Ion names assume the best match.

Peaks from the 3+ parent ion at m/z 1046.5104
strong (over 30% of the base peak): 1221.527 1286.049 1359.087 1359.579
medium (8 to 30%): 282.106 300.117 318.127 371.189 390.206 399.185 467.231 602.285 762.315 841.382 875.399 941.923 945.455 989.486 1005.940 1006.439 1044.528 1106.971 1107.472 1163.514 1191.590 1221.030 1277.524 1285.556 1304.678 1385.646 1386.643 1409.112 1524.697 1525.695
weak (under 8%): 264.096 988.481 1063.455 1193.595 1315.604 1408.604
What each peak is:
* 945.46 = y8
* 1044.53 = y9
* 1191.59 = y10
* 1304.68 = y11
* 1006.44 = b10-NH3
Peptide candidates:
1. AHSDGQLQEGSPIQAWQLFVNEESTIPR: tentative
Measured neutral mass: 3136.509 Da

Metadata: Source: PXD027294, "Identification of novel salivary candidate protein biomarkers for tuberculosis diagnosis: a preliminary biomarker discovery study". The sample material stems from Homo sapiens. Sample conditions: material: saliva. Enzymatic digestion was performed using trypsin. Recorded with HCD fragmentation (instrument: Q Exactive).